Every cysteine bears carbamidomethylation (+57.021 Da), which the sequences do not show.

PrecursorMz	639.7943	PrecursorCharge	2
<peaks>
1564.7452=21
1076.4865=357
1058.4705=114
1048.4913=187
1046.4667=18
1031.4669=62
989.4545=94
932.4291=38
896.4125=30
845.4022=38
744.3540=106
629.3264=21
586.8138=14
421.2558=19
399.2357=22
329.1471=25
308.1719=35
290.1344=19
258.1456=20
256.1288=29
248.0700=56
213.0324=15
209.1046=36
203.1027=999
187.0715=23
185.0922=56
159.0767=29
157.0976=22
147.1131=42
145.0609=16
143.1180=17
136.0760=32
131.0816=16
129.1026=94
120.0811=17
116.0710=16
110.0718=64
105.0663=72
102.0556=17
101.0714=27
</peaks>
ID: RLETEDTSGSPS (near certain, 99%)
Mods: none | Precursor error: +0.4 ppm | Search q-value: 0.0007 | From protein: Lamin-B2 (Lmnb2, P21619) | Organism: Mus musculus | Precursor neutral mass: 1277.574 Da | Specificity: one end was not made by the enzyme
Fragment annotation:
| m/z | ion |
|---|---|
| 203.1027 | y2 |
| 290.1344 | y3 |
| 399.2357 | b3 |
| 629.3264 | b5 |
| 744.3540 | b6 |
| 845.4022 | b7 |
| 932.4291 | b8 |
| 989.4545 | b9 |
| 1076.4865 | b10 |
| 185.0922 | y2-H2O |
| 329.1471 | y4-H2O |
| 1058.4705 | b10-H2O |
| 1048.4913 | a10 |
| 145.0609 | internal-SG |
| 102.0556 | immonium E |

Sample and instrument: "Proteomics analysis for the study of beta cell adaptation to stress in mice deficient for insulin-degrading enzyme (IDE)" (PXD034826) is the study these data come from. Sample: Mus musculus. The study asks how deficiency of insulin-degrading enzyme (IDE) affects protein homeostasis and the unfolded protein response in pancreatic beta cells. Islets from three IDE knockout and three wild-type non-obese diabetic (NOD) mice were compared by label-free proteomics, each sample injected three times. The sample: strain: NOD; material: pancreatic islets. Protein digestion was performed with trypsin. The experiment used timsTOF as its mass spectrometer. Charge deconvolution was applied to those fragments whose charge was readable.